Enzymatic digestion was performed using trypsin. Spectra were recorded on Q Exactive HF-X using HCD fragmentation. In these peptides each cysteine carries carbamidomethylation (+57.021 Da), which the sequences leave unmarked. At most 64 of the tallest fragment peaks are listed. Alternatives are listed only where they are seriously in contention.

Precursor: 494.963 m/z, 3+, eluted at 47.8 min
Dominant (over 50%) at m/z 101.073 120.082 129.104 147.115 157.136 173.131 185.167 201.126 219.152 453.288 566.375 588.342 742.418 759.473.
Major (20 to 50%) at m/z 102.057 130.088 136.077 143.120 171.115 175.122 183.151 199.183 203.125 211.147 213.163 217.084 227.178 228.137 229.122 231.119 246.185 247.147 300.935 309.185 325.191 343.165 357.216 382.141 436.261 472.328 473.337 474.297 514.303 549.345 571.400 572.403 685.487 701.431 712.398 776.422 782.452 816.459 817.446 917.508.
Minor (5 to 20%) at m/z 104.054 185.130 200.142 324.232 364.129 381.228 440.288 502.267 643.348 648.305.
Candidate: KNPLITDLNVEVK (very strong, 99%)
Formula: C66H115N17O21; Calculated mass: 1481.8453 Da; Bond coverage: 8 of 12; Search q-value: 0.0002; Residues the ladder does not order: K1-L4, V10-E11
Annotated peaks:
imm. E	102.06
y1-H2O+	129.10
y1-NH3+	130.09
y1+	147.12
y2+	246.19
internal PLI	324.23
internal NPL	325.19
internal DLN	343.17
y3-H2O+	357.22
b4-NH3+	436.26
b4+	453.29
y4+	474.30
b5-NH3+	549.35
b5+	566.38
y5+	588.34
y6+	701.43
b7+	782.45
y7+	816.46
y8+	917.51